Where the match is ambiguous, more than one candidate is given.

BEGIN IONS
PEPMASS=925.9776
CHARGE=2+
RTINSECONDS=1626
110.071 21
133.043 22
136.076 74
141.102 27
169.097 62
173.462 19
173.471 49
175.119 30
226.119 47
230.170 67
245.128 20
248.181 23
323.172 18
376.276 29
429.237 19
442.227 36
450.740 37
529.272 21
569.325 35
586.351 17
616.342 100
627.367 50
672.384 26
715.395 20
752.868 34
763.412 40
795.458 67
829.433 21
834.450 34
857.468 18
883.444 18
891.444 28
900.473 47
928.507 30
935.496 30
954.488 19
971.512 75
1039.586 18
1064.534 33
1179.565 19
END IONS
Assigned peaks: 175.119 = y1 +R | 616.342 = y6 | 763.412 = y7 +F | 834.450 = y8 +A | 935.496 = y9 +T | 1064.534 = y10 +E | 1179.565 = y11 +D | 672.384 = b4 | 442.227 = internal-PSLGS | 230.170 = intact tag
Putative peptide: [+229.1629]-INTNDETAFPSLGSR
Reliability: 99%
Competing matches: none found
Mods: a TMT 6/10/11-plex tag on the N-terminus | Calculated monoisotopic mass: 1849.9373 Da | Mass error: +1.8 ppm | Source protein: Hyaluronan/mRNA-binding protein domain-containing protein (CTHT_0022330, G0S428) | Protein positions: 288-302 | Species: Chaetomium thermophilum | Precursor neutral mass: 1849.941 Da | Specificity: one end was not made by the enzyme

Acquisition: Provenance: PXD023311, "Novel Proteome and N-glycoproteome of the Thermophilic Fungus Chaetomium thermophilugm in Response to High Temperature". The sample was taken from Thermochaetoides thermophila. Conditions of this sample: strain: CGMCC 3.17990; material: mycelium; medium: CCM medium; time: 3 days growth; temperature: 30, 50 and 55 °C mixed in one TMT set; fraction: 4. The peptides result from digestion with trypsin. Mass spectrometer: Q Exactive Plus. Fragmentation method: HCD.